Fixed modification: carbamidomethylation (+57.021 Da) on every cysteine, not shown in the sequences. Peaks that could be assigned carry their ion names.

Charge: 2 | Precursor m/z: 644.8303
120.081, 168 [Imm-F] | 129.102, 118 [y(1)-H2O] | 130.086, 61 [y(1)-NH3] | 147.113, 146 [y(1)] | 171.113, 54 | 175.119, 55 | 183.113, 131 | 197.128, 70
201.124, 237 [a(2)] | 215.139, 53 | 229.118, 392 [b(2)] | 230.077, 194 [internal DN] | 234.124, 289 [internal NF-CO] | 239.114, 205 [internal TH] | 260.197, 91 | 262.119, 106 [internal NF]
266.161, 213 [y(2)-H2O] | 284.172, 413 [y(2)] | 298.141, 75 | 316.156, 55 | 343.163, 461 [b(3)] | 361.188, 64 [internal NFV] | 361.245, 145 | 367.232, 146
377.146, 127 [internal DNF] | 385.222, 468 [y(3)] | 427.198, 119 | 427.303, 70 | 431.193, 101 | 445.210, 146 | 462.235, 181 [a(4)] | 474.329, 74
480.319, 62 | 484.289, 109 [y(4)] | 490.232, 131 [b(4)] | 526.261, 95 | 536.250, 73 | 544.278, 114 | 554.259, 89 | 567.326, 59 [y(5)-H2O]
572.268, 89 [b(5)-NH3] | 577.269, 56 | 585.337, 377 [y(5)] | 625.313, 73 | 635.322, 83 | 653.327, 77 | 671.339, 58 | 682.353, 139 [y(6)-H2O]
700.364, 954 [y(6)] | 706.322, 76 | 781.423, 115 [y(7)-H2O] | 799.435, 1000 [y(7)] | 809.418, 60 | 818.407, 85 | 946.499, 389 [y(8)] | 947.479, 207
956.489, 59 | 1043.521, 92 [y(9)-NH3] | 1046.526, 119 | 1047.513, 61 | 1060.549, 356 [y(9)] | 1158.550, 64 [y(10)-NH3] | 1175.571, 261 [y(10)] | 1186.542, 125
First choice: LDNFVDTVTHK
Certainty: 99%
Could also be: nothing close
Mods: none
Elemental formula: C57H89N15O19
Theoretical neutral mass: 1287.6459 Da
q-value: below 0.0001
Protein: V-type proton ATPase subunit C (g.38408, A0A1B6EYU4)
Protein positions: 61-71

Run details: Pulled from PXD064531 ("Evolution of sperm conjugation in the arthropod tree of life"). Sample details: organism: Cuerna striata; material: spermatostyles (pooled from several males); extract: SDS-PAGE gel slice, in-gel tryptic digest; fraction: gel slice 3. Enzyme used for proteolysis: trypsin. Instrument | Orbitrap Fusion Lumos.